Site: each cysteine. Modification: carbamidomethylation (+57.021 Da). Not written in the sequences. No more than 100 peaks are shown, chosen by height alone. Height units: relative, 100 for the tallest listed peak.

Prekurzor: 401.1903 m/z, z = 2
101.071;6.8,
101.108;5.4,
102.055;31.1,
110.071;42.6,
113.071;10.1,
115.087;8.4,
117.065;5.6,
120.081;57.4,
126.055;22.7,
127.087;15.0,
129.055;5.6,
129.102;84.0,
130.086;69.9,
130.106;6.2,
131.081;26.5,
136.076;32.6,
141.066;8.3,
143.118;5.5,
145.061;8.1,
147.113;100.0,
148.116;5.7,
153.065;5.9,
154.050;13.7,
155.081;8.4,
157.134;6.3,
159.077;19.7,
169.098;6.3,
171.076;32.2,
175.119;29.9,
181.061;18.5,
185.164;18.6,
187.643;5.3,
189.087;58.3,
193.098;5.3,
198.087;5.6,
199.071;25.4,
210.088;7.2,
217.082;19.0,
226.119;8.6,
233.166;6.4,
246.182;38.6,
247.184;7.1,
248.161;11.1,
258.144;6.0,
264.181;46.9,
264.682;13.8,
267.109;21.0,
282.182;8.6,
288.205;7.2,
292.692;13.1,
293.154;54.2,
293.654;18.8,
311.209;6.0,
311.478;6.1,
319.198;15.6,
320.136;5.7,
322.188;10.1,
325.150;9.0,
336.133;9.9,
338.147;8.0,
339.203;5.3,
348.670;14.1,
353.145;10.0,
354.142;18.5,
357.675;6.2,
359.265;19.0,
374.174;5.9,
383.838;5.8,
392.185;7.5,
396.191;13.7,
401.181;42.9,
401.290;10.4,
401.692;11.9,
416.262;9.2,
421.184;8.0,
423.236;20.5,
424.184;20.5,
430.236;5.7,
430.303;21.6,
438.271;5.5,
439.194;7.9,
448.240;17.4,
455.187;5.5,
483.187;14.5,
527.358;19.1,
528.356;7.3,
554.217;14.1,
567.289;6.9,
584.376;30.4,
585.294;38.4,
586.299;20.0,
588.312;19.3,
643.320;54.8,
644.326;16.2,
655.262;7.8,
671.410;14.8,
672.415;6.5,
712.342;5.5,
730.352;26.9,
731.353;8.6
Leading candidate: SEHEATK
P(correct): 99%
Other contenders: -
PTMs: none; Elemental formula: C32H52N10O14; Monoisotopic mass: 800.3664 Da; Precursor mass error: -0.5 ppm; Matched intensity: 42%; Bonds covered: 6 of 6; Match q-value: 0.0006; From protein: Serotransferrin (TF, P02787); Residues: 31-37; Species: Homo sapiens; Order not fixed by the main ion series: none
Ion assignments:
m/z 101.108: Imm-K
m/z 102.055: Imm-E
m/z 110.071: Imm-H
m/z 129.102: y(1)-18
m/z 130.086: y(1)-17
m/z 130.106: y(1)-18+i
m/z 147.113: y(1)
m/z 148.116: y(1)+i
m/z 189.087: a(2)
m/z 199.071: b(2)-18
m/z 217.082: b(2)
m/z 248.161: y(2)
m/z 293.154: y(5)(2+)
m/z 293.654: y(5)(2+)+i
m/z 319.198: y(3)
m/z 320.136: internal HEA-18
m/z 336.133: b(3)-18
m/z 338.147: internal HEA
m/z 348.670: y(6)-18(2+)
m/z 354.142: b(3)
m/z 357.675: y(6)(2+)
m/z 392.185: parent-18(2+)
m/z 430.236: y(4)-18
m/z 439.194: internal HEAT
m/z 448.240: y(4)
m/z 455.187: a(4)
m/z 483.187: b(4)
m/z 554.217: b(5)
m/z 567.289: y(5)-18
m/z 585.294: y(5)
m/z 586.299: y(5)+i
m/z 655.262: b(6)

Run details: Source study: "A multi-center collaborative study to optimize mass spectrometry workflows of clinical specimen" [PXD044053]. Sample origin: Homo sapiens. Digested with trypsin. Fragmentation mode: HCD.